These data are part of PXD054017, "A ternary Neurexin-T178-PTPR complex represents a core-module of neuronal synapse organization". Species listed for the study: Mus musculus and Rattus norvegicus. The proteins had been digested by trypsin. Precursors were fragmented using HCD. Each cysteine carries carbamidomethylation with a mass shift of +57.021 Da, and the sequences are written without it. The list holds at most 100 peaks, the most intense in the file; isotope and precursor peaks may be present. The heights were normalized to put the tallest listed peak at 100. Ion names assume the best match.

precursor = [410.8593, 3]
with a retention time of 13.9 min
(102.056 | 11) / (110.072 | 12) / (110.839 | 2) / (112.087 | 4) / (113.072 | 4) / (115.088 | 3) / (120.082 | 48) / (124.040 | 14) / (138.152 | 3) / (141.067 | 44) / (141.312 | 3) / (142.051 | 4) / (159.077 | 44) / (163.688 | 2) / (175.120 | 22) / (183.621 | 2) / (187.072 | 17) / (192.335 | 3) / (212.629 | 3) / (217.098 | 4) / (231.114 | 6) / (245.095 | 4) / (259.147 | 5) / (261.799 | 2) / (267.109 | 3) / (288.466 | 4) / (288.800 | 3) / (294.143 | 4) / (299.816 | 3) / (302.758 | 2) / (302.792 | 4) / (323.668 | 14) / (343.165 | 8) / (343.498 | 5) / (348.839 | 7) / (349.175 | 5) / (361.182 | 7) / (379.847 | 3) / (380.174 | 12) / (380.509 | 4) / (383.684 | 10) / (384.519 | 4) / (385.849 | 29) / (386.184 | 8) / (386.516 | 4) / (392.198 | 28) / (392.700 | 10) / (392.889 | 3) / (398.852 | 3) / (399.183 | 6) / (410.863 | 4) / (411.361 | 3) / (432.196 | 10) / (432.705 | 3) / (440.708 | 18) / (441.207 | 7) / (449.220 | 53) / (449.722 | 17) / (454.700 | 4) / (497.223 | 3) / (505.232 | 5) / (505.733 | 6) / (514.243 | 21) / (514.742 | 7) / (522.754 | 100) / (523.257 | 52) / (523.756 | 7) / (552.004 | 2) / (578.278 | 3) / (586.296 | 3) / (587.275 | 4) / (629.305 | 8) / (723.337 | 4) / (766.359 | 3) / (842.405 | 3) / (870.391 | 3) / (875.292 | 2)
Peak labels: y1 +R at 175.120 | y3 +GE at 361.182 | y4^2 +R at 259.147 | y5^2 +E at 323.668 | y6^2 +H at 392.198 | y7^2 +N at 449.220 | y7^3 at 299.816 | y8^2 +F at 522.754 | y8^3 at 348.839 | y9^2 +E at 587.275 | b2 +GE at 187.072 | b7 at 870.391 | y5-NH3 at 629.305 | y6-NH3 at 766.359 | y6-NH3^2 at 383.684 | y7-NH3^2 at 440.708 | y8-NH3^2 at 514.243 | a2 at 159.077 | precursor^3 at 410.863 | int HE at 267.109 | imm(E) at 102.056 | imm(H) at 110.072 | imm(R-NH3) at 112.087 | imm(F) at 120.082 | y8^3 iso1 at 349.175 | y6^2 iso1 at 392.700 | y7-NH3^2 iso1 at 441.207 | y7^2 iso1 at 449.722 | y8-NH3^2 iso1 at 514.742 | y8^2 iso1 at 523.257 | y8^2 iso2 at 523.756
Best match: GEFNHERGER
Conf.: 99%
Molecular formula: C50H75N19O18; Error: +1.9 ppm; Matched intensity: 68%; Bond coverage: 8 of 9; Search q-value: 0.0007; Protein: Sodium/potassium-transporting ATPase subunit beta-1 (Atp1b1, P07340); Protein's organism: Rattus norvegicus; Precursor neutral mass: 1229.556 Da